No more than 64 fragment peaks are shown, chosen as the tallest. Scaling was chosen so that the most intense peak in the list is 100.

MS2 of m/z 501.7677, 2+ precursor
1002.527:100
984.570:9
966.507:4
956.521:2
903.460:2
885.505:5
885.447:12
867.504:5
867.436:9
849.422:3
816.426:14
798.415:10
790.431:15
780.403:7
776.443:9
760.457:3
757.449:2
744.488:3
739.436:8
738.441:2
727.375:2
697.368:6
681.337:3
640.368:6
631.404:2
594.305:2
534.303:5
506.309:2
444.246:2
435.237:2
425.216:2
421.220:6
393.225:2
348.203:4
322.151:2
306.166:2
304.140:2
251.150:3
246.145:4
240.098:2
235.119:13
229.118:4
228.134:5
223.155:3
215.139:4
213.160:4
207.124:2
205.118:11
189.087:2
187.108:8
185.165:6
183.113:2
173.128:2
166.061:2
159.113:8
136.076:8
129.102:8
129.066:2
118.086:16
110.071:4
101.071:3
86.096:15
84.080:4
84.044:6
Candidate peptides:
1) VSPHIYTSV, probability 0.99
PTMs: none; Precursor mass error: +2.6 ppm; Share of listed intensity explained: 60%; Bond coverage: 7 of 8; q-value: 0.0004; Measured neutral mass: 1001.521 Da; Order not shown by the fragments: P3-H4
Assigned peaks: 1002.527 -> precursor+ | 118.086 -> y1+ | 86.096 -> immonium L/I | 816.426 -> y7+ | 885.447 -> b8+ | 205.118 -> y2+ | 798.415 -> b7+ | 867.436 -> b8-H2O+ | 187.108 -> b2+ | 159.113 -> a2+ | 136.076 -> immonium Y | 780.403 -> b7-H2O+ | 697.368 -> b6+ | 421.220 -> b4+ | 534.303 -> b5+ | 348.203 -> internal-PHI | 110.071 -> immonium H | 304.140 -> internal-SPH-H2O | 506.309 -> a5+ | 322.151 -> internal-SPH | 903.460 -> y8+ | 435.237 -> internal-SPHI | 393.225 -> a4+ | 306.166 -> y3+

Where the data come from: The material is from Homo sapiens. Experimental condition: run type: fraction series; strain: SK-N-MC expressing HLA-A*02:01; material: cells; health: Ewing sarcoma; treatment: untreated; extract: HLA class I peptides (bb7.2 immunoprecipitation); fraction: 6. The analysis was done without digesting the sample with a protease. The mass spectrometer used for acquisition was Orbitrap Fusion.